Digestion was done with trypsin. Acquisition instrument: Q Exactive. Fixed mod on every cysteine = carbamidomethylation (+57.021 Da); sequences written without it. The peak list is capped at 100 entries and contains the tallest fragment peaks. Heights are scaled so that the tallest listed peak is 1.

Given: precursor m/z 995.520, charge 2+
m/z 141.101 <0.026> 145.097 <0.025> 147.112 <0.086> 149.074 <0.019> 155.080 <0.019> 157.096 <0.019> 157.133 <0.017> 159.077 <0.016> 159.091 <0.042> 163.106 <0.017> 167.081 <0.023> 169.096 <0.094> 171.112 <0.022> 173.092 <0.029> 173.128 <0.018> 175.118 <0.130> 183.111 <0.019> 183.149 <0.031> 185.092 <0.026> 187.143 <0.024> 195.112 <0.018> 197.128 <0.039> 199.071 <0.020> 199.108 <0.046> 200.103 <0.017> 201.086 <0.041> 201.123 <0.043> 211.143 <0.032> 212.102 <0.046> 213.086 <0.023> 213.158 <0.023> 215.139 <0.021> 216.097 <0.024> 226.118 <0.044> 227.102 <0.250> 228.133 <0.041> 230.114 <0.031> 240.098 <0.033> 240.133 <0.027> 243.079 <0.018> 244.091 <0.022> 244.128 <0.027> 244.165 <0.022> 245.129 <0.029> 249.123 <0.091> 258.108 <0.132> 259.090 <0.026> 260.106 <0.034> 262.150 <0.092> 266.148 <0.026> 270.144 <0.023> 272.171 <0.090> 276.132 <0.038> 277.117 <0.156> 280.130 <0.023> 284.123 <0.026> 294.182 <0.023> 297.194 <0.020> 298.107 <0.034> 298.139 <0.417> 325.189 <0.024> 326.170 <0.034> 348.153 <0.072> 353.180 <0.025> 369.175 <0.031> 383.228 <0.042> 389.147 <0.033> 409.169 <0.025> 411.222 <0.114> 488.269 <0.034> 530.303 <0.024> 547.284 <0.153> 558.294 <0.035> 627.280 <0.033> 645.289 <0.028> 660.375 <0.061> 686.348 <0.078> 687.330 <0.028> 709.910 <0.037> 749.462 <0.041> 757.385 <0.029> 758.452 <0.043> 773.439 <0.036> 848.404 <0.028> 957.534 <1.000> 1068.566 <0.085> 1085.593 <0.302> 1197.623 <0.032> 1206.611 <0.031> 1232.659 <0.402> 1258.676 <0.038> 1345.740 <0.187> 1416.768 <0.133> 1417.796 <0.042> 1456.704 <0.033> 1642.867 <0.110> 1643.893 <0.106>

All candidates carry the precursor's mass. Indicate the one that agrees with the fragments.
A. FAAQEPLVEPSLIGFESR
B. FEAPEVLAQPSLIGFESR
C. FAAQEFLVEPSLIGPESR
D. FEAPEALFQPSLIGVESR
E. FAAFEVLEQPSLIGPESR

D = FEAPEALFQPSLIGVESR.

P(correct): 99%
Marked peaks: 957.534 -> y(9)+ | 298.139 -> internal-EAP | 1232.659 -> y(11)+ | 1085.593 -> y(10)+ | 227.102 -> internal-PE | 1345.740 -> y(12)+ | 277.117 -> b(2)+ | 547.284 -> y(5)+ | 1416.768 -> y(13)+ | 175.118 -> y(1)+ | 411.222 -> internal-PEAL | 1642.867 -> y(15)+ | 169.096 -> internal-AP | 262.150 -> y(2)+ | 249.123 -> a(2)+ | 1068.566 -> y(10)-NH3+ | 686.348 -> internal-PEALFQ | 348.153 -> b(3)+ | 199.108 -> internal-PE-CO | 226.118 -> internal-QP | 201.123 -> internal-SL | 201.086 -> internal-EA | 276.132 -> internal-FQ | 773.439 -> y(7)+ | 558.294 -> internal-PEALF | 627.280 -> b(6)-H2O+ | 369.175 -> internal-APEA | 173.092 -> internal-EA-CO | 645.289 -> b(6)+ | 185.092 -> internal-PS | 141.101 -> internal-AP-CO | 167.081 -> internal-PS-H2O | 280.130 -> internal-EAP-H2O | 171.112 -> internal-IG | 183.111 -> internal-SL-H2O | 157.096 -> internal-GV | 173.128 -> internal-SL-CO